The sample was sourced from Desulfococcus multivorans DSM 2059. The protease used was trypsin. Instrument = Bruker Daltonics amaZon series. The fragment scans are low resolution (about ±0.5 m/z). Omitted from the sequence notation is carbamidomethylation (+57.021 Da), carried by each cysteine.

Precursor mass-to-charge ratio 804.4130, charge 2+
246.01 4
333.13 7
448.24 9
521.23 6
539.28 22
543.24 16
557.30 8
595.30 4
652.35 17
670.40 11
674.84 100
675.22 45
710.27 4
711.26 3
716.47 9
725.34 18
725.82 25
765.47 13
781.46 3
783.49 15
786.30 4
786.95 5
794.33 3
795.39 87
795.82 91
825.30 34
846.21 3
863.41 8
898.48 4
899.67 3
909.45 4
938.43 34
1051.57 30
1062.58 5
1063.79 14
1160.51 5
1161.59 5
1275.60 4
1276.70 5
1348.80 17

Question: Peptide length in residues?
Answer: Length: 15 residues.

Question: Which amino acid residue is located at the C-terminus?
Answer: Residue: arginine (R).

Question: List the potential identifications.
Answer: SATPSILLDDFDSAR (99%)

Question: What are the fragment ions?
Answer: y3 = 333.13 | y4 = 448.24 | y5 = 595.30 | y6 = 710.27 | y7 = 825.30 | y8 = 938.43 | y9 = 1051.57 | y12 = 1348.80 | y12++ = 674.84 | y13++ = 725.82 | b6 = 557.30 | b7 = 670.40 | b8 = 783.49 | b9 = 898.48 | b11 = 1160.51 | b12 = 1275.60 | y13-H2O++ = 716.47 | b6-H2O = 539.28 | b7-H2O = 652.35 | b8-H2O = 765.47 | precursor-H2O++ = 795.82

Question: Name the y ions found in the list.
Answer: y3, y4, y5, y6, y7, y8, y9, y12 and y13.